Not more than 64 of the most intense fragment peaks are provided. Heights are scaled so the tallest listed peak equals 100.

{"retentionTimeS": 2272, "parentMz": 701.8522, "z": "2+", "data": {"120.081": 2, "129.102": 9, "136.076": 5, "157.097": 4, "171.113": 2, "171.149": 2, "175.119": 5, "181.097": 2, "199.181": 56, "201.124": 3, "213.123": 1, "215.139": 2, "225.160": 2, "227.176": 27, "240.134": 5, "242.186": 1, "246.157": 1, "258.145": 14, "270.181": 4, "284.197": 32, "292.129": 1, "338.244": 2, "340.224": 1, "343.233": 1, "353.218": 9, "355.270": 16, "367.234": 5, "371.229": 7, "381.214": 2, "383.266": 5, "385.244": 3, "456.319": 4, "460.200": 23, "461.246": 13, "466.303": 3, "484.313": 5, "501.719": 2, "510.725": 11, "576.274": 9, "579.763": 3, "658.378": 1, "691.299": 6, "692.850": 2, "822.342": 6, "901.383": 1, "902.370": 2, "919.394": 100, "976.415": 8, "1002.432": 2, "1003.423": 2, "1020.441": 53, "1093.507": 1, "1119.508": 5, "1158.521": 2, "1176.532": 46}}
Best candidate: LIGVTPMDDSQAR
Estimated probability: 99%
Modified residues: none | Formula: C58H99N17O21S | Monoisotopic mass: 1401.6922 Da | Mass error: -1.7 ppm | Intensity explained: 90% | Bond coverage: 10 of 12 | Protein: Glutamine--fructose-6-phosphate aminotransferase [isomerizing] (glmS, P72720) | Species: Synechocystis sp. | Observed mass: 1401.690 Da | Residues whose order the peaks leave open: S10-Q11
Annotation:
175.119  y1
246.157  y2
461.246  y4
576.274  y5
691.299  y6
822.342  y7
919.394  y8
460.200  y8++
1020.441  y9
510.725  y9++
1119.508  y10
1176.532  y11
227.176  b2
284.197  b3
383.266  b4
484.313  b5
901.383  y8-H2O
902.370  y8-NH3
1002.432  y9-H2O
1003.423  y9-NH3
501.719  y9-H2O++
1158.521  y11-H2O
579.763  y11-H2O++
466.303  b5-H2O
199.181  a2
355.270  a4
456.319  a5
692.850  parent-H2O++
129.102  GV-CO internal
157.097  GV internal
171.113  IG internal
201.124  VT internal
240.134  GVT-H2O internal
258.145  GVT internal
270.181  IGV internal
371.229  IGVT internal

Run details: Sample: Synechocystis sp. PCC 6803 substr. GT-I. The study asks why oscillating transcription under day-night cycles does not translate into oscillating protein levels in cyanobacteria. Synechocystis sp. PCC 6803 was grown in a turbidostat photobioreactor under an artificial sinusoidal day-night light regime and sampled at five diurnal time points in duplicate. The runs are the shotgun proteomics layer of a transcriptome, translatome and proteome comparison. Protease used: trypsin. Note that the data were acquired on Q Exactive HF with HCD fragmentation.